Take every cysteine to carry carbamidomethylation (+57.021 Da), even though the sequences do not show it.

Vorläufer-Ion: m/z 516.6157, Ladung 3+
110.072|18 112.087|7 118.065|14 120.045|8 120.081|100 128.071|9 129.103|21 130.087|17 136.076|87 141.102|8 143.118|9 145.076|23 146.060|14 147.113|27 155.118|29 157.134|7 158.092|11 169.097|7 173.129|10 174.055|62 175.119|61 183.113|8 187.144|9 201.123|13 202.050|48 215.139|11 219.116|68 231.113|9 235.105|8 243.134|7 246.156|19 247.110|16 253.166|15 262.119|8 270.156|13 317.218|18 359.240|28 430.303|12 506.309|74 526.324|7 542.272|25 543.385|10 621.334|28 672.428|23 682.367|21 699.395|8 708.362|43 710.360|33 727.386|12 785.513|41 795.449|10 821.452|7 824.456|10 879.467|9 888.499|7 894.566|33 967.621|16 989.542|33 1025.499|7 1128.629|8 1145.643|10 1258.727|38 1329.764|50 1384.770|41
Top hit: W(diox)ALRPALSDFLAR (confidence 90%)
Modified residues: dioxidation on W1 | Precursor error: -0.2 ppm | Backbone bonds with an ion: 11 of 12 | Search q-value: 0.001 | Observed mass: 1546.825 Da | Order not shown by the fragments: P5-A6
Peak identities: 175.119 is y1, 246.156 is y2, 359.240 is y3, 506.309 is y4, 621.334 is y5, 708.362 is y6, 821.452 is y7, 989.542 is y9, 1145.643 is y10, 1258.727 is y11, 1329.764 is y12, 727.386 is b6, 158.092 is y1-NH3, 542.272 is b4-NH3, 710.360 is b6-NH3, 1025.499 is b9-NH3, 262.119 is a2, 699.395 is a6, 141.102 is internal-PA-CO, 169.097 is internal-PA, 173.129 is internal-LS-CO, 183.113 is internal-LS-H2O, 201.123 is internal-LS, 112.087 is R-NH3 immonium, 120.081 is F immonium

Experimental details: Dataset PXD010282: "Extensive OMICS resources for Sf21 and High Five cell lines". Organisms in this study: Spodoptera frugiperda and Trichoplusia ni. Sample conditions: strain: Sf21; material: cells; extract: tryptic peptides, high pH reversed-phase prefractionated; method: MaxQuant Andromeda peak list, HCD FTMS. Protease used: trypsin. Fragment peaks have been charge-reduced to 1+ wherever their charge could be determined.